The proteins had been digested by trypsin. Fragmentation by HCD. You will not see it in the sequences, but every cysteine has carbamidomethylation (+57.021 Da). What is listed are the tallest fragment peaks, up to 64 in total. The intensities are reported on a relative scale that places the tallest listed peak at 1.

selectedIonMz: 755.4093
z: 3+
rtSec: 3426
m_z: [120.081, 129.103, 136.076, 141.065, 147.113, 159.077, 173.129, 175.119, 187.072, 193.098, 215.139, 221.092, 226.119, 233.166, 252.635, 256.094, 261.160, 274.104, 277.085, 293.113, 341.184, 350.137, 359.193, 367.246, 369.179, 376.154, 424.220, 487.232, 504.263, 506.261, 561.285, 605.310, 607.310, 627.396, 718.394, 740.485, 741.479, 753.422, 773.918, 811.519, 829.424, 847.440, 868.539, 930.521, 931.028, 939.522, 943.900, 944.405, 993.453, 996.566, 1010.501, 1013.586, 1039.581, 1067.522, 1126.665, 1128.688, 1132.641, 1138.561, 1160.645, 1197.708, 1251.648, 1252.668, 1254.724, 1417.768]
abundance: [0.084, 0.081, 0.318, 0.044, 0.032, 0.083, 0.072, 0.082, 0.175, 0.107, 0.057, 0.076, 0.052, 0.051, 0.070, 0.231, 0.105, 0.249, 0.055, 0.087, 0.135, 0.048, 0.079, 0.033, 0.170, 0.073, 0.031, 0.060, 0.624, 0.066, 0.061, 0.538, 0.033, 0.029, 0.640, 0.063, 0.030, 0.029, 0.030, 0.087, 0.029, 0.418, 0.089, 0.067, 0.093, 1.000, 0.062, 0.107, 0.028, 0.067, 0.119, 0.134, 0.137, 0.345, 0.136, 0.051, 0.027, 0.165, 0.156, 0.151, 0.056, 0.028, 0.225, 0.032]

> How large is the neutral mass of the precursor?
Taking the proton mass 1.00728 off the m/z and then multiplying by 3 gives 2263.206 Da.

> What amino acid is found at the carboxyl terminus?
Arginine, written R.

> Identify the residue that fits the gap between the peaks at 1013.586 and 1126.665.
Subtraction gives 113.079, which matches the residue mass of leucine or isoleucine (L/I) (113.084).

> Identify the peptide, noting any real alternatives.
1) GESIPIRLFLAGYELTPTMR (confident)

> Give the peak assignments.
175.119 → y1
504.263 → y4
252.635 → y4++
605.310 → y5
718.394 → y6
847.440 → y7
424.220 → y7++
1010.501 → y8
1067.522 → y9
1138.561 → y10
1251.648 → y11
939.522 → y16++
1039.581 → y18++
187.072 → b2
274.104 → b3
753.422 → b7
1013.586 → b9
1126.665 → b10
1197.708 → b11
1254.724 → b12
773.918 → b14++
487.232 → y4-NH3
829.424 → y7-H2O
930.521 → y16-H2O++
256.094 → b3-H2O
369.179 → b4-H2O
159.077 → a2
193.098 → int(GY-CO)
215.139 → int(LT)
221.092 → int(GY)
233.166 → int(LF-CO)
261.160 → int(LF)
293.113 → int(YE)
350.137 → int(GYE)
367.246 → int(PIR)
627.396 → int(PIRLF)
740.485 → int(PIRLFL)
120.081 → imm F
136.076 → imm Y
931.028 → y16-H2O++ iso1

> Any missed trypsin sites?
Missed cleavages: 1; C-terminal to R7.

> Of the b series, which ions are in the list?
b2, b3, b7, b9, b10, b11, b12 and b14.

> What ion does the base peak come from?
Ion: y16++. m/z: 939.522. Corresponds to the last 16 residues (PIRLFLAGYELTPTMR), charge 2+.